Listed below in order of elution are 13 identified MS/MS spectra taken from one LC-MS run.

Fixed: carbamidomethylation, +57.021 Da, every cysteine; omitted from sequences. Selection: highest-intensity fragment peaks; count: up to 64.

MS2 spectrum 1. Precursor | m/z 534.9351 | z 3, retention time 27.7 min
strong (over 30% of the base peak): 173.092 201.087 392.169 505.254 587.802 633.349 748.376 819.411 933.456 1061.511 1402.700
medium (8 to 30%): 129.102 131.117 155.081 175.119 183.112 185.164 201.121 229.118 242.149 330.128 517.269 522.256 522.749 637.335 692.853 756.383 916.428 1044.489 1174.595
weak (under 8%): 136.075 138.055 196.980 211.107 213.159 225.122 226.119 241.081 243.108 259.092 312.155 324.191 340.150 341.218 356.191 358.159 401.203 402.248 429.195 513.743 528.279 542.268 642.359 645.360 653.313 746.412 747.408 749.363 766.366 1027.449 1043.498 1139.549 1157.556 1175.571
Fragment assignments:
y1+	175.12
y3+	392.17
y4+	505.25
y5+	633.35
y6+	748.38
y7+	819.41
y8+	933.46
y9+	1061.51
y10+	1174.60
y10++	587.80
y11++	637.34
y12+	1402.70
b2+	201.09
b3+	330.13
b4+	429.20
y7-H2O++	401.20
y8-NH3+	916.43
y9-H2O+	1043.50
y9-NH3+	1044.49
y9-H2O++	522.26
y9-NH3++	522.75
y10-NH3+	1157.56
y12-H2O++	692.85
b6-NH3+	653.31
a2+	173.09
int(VL-CO)	185.16
int(EV-CO)	201.12
int(EV-H2O)	211.11
int(VL)	213.16
int(EV)	229.12
int(EE-H2O)	241.08
int(LQ)	242.15
int(QN)	243.11
int(EE)	259.09
int(EEV-H2O)	340.15
int(VLQ)	341.22
int(LQN)	356.19
int(EEV)	358.16
Suggested sequence: AEEVLQNADKLGCR
Estimated probability: 99%
Likely also present: REELLDVTKDQVR (3+), giving y3+ 402.25, y4+ 517.27, b4+ 528.28, y6+ 746.41, b6+ 756.38

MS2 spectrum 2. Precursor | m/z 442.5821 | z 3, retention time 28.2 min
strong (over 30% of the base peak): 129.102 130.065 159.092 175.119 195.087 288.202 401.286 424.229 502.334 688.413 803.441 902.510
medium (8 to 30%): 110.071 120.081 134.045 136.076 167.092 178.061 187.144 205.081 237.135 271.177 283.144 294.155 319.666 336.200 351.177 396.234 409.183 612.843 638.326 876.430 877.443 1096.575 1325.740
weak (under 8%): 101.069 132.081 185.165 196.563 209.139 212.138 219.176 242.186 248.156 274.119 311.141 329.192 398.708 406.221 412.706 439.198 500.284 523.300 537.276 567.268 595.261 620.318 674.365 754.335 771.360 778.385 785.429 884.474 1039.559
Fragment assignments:
y1+	175.12
y2+	288.20
y3+	401.29
y4+	502.33
y5+	688.41
y6+	803.44
y7+	902.51
y8+	1039.56
y9+	1096.58
y10++	612.84
b4+	424.23
b5+	523.30
b6+	638.33
b6++	319.67
b7++	412.71
y2-NH3+	271.18
y5-NH3++	336.20
y6-H2O+	785.43
b2-H2O+	212.14
b4-H2O+	406.22
b6-H2O+	620.32
a4+	396.23
int(GH-CO)	167.09
int(GH)	195.09
int(HV-CO)	209.14
int(HV)	237.14
int(GHV)	294.16
int(GHVD)	409.18
Imm-H	110.07
Imm-W	159.09
Suggested sequence: TKGHVDWTIIR
Estimated probability: 99%

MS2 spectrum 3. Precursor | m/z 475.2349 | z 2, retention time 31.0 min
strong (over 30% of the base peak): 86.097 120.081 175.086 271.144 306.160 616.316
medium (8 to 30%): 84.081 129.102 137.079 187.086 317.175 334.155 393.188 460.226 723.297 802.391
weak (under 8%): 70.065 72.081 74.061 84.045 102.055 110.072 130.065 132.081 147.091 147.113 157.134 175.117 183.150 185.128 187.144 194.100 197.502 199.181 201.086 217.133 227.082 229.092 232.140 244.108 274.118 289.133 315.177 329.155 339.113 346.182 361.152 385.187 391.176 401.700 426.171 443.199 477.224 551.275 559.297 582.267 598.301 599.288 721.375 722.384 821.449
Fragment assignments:
y1+	175.12
y2+	232.14
y3+	346.18
y4+	460.23
y5+	559.30
y6+	616.32
y7+	802.39
y7++	401.70
b2+	334.16
b3+	391.18
y3-NH3+	329.16
y4-NH3+	443.20
y6-NH3+	599.29
y7-NH3++	393.19
a2+	306.16
int(NN)	229.09
int(WG)	244.11
Imm-V	72.08
Imm-F	120.08
Suggested sequence: FWGVNNGR
Estimated probability: 99%

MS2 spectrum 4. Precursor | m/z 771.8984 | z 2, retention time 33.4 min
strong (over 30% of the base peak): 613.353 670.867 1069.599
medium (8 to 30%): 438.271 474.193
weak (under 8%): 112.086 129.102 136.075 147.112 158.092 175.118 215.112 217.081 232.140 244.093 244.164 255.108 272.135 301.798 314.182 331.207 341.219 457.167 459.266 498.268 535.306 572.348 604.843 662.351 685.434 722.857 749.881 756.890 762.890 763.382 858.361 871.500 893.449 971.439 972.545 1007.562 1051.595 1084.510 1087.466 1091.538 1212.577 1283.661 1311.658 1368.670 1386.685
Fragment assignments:
y1+	175.12
y2+	232.14
y3+	331.21
y4+	459.27
y5+	572.35
y6+	685.43
y8+	871.50
y9+	972.55
y10+	1069.60
y10++	535.31
y11++	613.35
y12++	670.87
b4+	474.19
b8+	858.36
b9+	971.44
b11+	1212.58
b12+	1311.66
b13+	1368.67
y1-NH3+	158.09
y2-NH3+	215.11
y3-NH3+	314.18
y10-H2O+	1051.60
y11-NH3++	604.84
y12-NH3++	662.35
b4-NH3+	457.17
a12+	1283.66
precursor-H2O++	762.89
precursor-NH3++	763.38
int(DR)	272.14
int(LQV)	341.22
Imm-R-NH3	112.09
Suggested sequence: SDDRPTGEILQVGR
Estimated probability: 99%

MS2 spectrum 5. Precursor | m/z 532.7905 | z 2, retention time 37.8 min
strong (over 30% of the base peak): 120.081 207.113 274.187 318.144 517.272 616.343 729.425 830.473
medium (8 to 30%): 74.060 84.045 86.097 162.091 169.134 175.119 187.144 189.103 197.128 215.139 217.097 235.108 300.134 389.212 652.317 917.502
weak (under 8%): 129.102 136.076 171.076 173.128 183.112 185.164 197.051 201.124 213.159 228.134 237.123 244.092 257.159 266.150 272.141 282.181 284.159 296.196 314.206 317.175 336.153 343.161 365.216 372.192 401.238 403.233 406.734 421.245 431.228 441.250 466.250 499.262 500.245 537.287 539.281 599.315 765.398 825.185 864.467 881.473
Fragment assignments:
y1+	175.12
y2+	274.19
y3+	389.21
y4+	517.27
y5+	616.34
y6+	729.43
y6++	365.22
y7+	830.47
y8+	917.50
b2+	235.11
b3+	336.15
y2-NH3+	257.16
y3-NH3+	372.19
y4-H2O+	499.26
y4-NH3+	500.25
y5-NH3+	599.32
y7-H2O++	406.73
b2-H2O+	217.10
b3-H2O+	318.14
b4-H2O+	431.23
a2+	207.11
int(LV-CO)	185.16
int(TL-CO)	187.14
int(TL-H2O)	197.13
int(LV)	213.16
int(TL)	215.14
int(VQ)	228.13
int(QD)	244.09
int(TLV-H2O)	296.20
int(TLV)	314.21
int(VQD)	343.16
int(STLV)	401.24
Imm-T	74.06
Imm-Q-NH3	84.05
Imm-L/I	86.10
Imm-F	120.08
Suggested sequence: FSTLVQDVR
Estimated probability: 99%

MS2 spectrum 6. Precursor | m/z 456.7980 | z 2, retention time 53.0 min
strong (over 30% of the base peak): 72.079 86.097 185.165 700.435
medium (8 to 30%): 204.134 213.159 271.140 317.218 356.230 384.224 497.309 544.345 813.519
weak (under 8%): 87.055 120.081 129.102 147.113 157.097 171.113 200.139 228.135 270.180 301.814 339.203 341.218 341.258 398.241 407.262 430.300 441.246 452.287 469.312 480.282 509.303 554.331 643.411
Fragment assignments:
y1+	147.11
y2+	204.13
y3+	317.22
y4+	430.30
y5+	544.35
y6+	643.41
y7+	700.44
y8+	813.52
y8++	407.26
b2+	213.16
b3+	270.18
y1-H2O+	129.10
a2+	185.17
int(GV)	157.10
int(LG)	171.11
int(NI-CO)	200.14
int(NI)	228.14
int(GVN)	271.14
int(NIL)	341.22
int(LGVN)	384.22
int(NILG)	398.24
Imm-V	72.08
Imm-L/I	86.10
Imm-N	87.06
Suggested sequence: VLGVNILGK
Estimated probability: 99%

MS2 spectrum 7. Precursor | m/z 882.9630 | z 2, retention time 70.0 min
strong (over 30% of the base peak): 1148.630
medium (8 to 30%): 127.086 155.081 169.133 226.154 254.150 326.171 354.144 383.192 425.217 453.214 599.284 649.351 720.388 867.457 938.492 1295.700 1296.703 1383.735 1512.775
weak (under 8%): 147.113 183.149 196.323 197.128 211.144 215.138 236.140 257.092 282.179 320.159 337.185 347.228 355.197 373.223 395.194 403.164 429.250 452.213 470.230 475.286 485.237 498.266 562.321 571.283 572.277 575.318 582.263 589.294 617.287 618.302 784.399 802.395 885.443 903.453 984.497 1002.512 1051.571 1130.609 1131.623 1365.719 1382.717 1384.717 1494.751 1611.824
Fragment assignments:
y1+	147.11
y3+	347.23
y4+	475.29
y5+	562.32
y6+	649.35
y7+	720.39
y8+	867.46
y9+	938.49
y10+	1051.57
y11+	1148.63
y12+	1295.70
b2+	155.08
b3+	254.15
b4+	383.19
b6+	617.29
y11-H2O+	1130.61
y14-NH3+	1494.75
b3-H2O+	236.14
b5-H2O+	452.21
b6-H2O+	599.28
a2+	127.09
a3+	226.15
a4+	355.20
a6+	589.29
int(PV-CO)	169.13
int(PL-CO)	183.15
int(PV)	197.13
int(PL)	211.14
int(PLA)	282.18
int(PVE)	326.17
int(FPLA)	429.25
y12+ isotope	1296.70
Suggested sequence: GPVESFPLAFASSQTVK
Estimated probability: 99%

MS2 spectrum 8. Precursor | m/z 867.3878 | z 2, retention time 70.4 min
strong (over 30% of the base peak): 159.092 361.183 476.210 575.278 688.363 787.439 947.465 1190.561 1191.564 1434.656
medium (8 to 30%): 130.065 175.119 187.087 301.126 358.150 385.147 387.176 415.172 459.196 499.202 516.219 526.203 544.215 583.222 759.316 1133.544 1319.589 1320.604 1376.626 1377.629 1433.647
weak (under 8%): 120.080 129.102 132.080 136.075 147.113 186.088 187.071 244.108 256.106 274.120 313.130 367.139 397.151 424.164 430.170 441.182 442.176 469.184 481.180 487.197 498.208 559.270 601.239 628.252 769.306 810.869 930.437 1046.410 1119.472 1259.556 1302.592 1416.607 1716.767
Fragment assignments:
y1+	175.12
y3+	361.18
y4+	476.21
y5+	575.28
y6+	688.36
y8+	947.47
y9+	1133.54
y10+	1190.56
y12+	1376.63
y13+	1433.65
b3+	301.13
b4+	358.15
b5+	415.17
b6+	544.22
b7+	601.24
b10+	1046.41
y8-NH3+	930.44
b6-H2O+	526.20
b7-H2O+	583.22
b8-H2O+	769.31
a5+	387.18
a6+	516.22
int(GE)	187.07
int(GW)	244.11
int(WGGE)	430.17
int(WCVL)	559.27
Imm-W	159.09
y10+ isotope	1191.56
y12+ isotope	1377.63
Suggested sequence: GGWGGEGWCVLVDGER
Estimated probability: 99%

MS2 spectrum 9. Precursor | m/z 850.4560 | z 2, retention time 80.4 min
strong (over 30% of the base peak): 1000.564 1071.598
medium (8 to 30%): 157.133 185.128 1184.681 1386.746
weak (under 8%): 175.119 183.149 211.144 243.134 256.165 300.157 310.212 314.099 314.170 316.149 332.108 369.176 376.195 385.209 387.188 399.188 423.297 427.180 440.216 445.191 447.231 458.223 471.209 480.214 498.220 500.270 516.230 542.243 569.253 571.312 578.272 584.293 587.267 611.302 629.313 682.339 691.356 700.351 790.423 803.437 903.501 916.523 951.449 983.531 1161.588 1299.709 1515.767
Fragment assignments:
y1+	175.12
y3+	376.20
y4+	447.23
y5+	578.27
y6+	691.36
y7+	790.42
y8+	903.50
y9+	1000.56
y10+	1071.60
y11+	1184.68
y12+	1299.71
y13+	1386.75
b2+	185.13
b3+	314.17
b5+	516.23
b6+	629.31
b7+	700.35
y9-NH3+	983.53
b5-H2O+	498.22
b6-H2O+	611.30
b7-H2O+	682.34
a2+	157.13
int(PI-CO)	183.15
int(PI)	211.14
int(LE)	243.13
int(DLA)	300.16
int(PIV)	310.21
int(ESD-H2O)	314.10
int(SDL)	316.15
int(ESD)	332.11
int(SDLA)	387.19
int(PIVI)	423.30
int(LESD)	445.19
Suggested sequence: ALESDLAPIVIMASNR
Estimated probability: 99%

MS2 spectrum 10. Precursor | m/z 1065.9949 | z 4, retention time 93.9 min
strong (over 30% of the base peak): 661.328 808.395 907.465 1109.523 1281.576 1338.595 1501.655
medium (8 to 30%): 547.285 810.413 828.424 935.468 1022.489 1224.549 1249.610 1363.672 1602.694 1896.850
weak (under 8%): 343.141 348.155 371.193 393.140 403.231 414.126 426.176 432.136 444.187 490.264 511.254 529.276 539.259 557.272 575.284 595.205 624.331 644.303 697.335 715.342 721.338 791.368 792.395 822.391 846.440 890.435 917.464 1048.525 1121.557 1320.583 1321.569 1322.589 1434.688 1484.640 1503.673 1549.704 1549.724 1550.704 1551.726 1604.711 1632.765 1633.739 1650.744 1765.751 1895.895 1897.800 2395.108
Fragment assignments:
y3+	403.23
y4+	490.26
y5+	547.29
y6+	661.33
y7+	808.40
y8+	907.47
y9+	1022.49
y10+	1109.52
y11+	1224.55
y12+	1281.58
y13+	1338.60
y14+	1501.66
y15+	1602.69
y16+	1765.75
b5+	575.28
b8+	846.44
y5-H2O+	529.28
y6-NH3+	644.30
y7-NH3+	791.37
y8-NH3+	890.44
y13-H2O+	1320.58
y13-NH3+	1321.57
y14-NH3+	1484.64
y30-H2O++	1650.74
b3-H2O+	343.14
b4-H2O+	444.19
b5-H2O+	557.27
b7-H2O+	715.34
b8-H2O+	828.42
int(YGGD)	393.14
Suggested sequence: WSSTIGTLPGGWSVHTIWQNADTYTYGGDSDVFNGSLDR
Estimated probability: 90%

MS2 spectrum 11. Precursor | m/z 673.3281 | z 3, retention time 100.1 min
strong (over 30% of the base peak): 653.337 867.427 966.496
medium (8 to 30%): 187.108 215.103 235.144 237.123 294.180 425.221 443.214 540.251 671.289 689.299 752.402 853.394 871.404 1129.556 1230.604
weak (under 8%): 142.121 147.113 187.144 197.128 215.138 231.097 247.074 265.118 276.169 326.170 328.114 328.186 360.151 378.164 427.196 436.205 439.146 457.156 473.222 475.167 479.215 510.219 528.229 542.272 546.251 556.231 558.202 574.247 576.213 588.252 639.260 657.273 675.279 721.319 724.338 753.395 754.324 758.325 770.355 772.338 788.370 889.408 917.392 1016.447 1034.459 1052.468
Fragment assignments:
y1+	147.11
y2+	294.18
y3+	425.22
y4+	540.25
y5+	653.34
y6+	752.40
y7+	867.43
y8+	966.50
y9+	1129.56
y10+	1230.60
b2+	215.14
b4+	473.22
b5+	588.25
b6+	689.30
b7+	788.37
b8+	889.41
b9+	1052.47
y2-H2O+	276.17
b2-H2O+	197.13
b3-H2O+	326.17
b6-H2O+	671.29
b7-H2O+	770.36
b8-H2O+	871.40
b9-H2O+	1034.46
a2+	187.14
int(VD-CO)	187.11
int(VD)	215.10
int(TE)	231.10
int(TY-CO)	237.12
int(DM)	247.07
int(TY)	265.12
int(DVL)	328.19
int(YVD)	378.16
int(DVLD)	443.21
int(TEED)	475.17
int(TYVD)	479.22
Suggested sequence: LTEEDTVTYVDVLDMFK
Estimated probability: 99%

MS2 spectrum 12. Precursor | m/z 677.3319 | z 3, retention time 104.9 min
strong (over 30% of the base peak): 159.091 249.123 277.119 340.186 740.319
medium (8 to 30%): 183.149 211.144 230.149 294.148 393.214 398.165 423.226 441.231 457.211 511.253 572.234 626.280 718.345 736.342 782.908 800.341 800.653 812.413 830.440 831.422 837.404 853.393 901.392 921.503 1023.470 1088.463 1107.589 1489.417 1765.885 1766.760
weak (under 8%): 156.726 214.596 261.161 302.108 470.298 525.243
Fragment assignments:
y2+	294.15
y3+	457.21
y4+	572.23
y6+	800.34
y7+	901.39
b2+	277.12
b7+	830.44
y2-CH4SO+	230.15
y3-CH4SO+	393.21
y8-CH4SO+	1023.47
b7-H2O+	812.41
a2+	249.12
int(IP-CO)	183.15
int(IP)	211.14
int(EIP)	340.19
int(PLET)	441.23
Imm-W	159.09
Suggested sequence: FEIPLETIWTDIDYM(+15.99)K
Estimated probability: 90%

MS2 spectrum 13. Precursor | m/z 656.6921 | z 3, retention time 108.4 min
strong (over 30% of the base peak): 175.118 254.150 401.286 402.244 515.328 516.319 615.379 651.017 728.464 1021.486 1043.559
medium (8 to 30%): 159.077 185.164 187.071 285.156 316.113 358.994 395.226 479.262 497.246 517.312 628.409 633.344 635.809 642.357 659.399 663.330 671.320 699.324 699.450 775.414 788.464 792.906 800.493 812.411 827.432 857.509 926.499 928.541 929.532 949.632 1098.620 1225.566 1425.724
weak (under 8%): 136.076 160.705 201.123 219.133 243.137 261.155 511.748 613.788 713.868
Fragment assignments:
y1+	175.12
y3+	401.29
y4+	516.32
y5+	615.38
y6+	728.46
y7+	857.51
y8+	928.54
y9+	1043.56
b3+	285.16
b7+	699.32
b8+	812.41
y17-NH3++	926.50
precursor-NH3+++	651.02
int(DA-CO)	159.08
int(DA)	187.07
int(DAE)	316.11
Suggested sequence: VGQVDAELLDAELVDLLR
Estimated probability: 99%

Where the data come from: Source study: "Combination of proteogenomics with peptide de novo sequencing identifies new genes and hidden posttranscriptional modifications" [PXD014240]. Origin (species): Sordaria macrospora. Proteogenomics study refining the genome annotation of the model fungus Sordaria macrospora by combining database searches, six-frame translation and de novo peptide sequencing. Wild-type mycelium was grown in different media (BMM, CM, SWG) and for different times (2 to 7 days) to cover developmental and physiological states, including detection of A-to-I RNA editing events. Conditions of this sample: strain: R19027 (wild type); genotype: wild type; genome: PRJNA391581; material: mycelium; time: 7 days; medium: BMM liquid medium; method: trypsin digestion, pH 8. Cleaved with trypsin.